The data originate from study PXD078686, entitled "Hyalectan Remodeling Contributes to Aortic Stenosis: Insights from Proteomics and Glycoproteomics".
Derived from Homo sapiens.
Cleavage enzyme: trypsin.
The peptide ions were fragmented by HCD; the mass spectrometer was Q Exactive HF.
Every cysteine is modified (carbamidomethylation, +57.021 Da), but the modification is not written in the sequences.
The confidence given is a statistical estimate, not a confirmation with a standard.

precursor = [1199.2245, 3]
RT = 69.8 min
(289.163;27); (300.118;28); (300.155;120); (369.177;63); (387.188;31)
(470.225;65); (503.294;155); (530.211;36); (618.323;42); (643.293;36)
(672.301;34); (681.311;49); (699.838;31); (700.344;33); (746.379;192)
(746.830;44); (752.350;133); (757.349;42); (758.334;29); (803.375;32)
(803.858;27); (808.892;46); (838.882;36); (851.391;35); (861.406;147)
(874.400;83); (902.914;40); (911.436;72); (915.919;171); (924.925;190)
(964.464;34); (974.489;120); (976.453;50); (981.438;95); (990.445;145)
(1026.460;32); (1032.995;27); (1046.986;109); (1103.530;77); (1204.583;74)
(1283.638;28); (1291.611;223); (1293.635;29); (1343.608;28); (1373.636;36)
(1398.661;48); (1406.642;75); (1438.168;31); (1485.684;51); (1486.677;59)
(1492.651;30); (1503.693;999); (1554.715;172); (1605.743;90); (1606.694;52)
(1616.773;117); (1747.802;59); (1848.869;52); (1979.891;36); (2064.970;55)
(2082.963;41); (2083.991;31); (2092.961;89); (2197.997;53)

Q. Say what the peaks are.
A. 289.163 y2 | 503.294 y4 | 618.323 y5 | 746.379 y6 | 861.406 y7 | 974.489 y8 | 1103.530 y9 | 1204.583 y10 | 1291.611 y11 | 1406.642 y12 | 1503.693 y13 | 752.350 y13²⁺ | 1616.773 y14 | 808.892 y14²⁺ | 2082.963 y18 | 2197.997 y19 | 1554.715 y26²⁺ | 300.155 b3 | 387.188 b4 | 851.391 b8 | 1283.638 b11 | 1398.661 b12 | 699.838 b12²⁺ | 757.349 b13²⁺ | 838.882 b14²⁺ | 1747.802 b15 | 874.400 b15²⁺ | 924.925 b16²⁺ | 1979.891 b17 | 990.445 b17²⁺ | 2092.961 b18 | 1046.986 b18²⁺ | 1485.684 y13-H2O | 1486.677 y13-NH3 | 2064.970 y18-H2O | 369.177 b4-H2O | 470.225 b5-H2O | 915.919 b16-H2O²⁺ | 981.438 b17-H2O²⁺ | 300.118 internal PDS | 530.211 internal PDSTE | 643.293 internal PDSTEI | 700.344 b12²⁺ iso1

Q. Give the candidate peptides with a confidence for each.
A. DIASTPHELYRN(deam)DYATMLPDSTEIDQDTINR
Posterior probability: 85%
Not ruled out: DIASTPHELYR(cit)NDYATMLPDSTEIDQDTINR [15%]
The doubt is over which residue is modified.

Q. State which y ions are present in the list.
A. y2, y4, y5, y6, y7, y8, y9, y10, y11, y12, y13, y14, y18, y19 and y26.

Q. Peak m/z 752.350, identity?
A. That's y13²⁺ at m/z 752.350, in other words the last 13 residues (PDSTEIDQDTINR), charge 2+.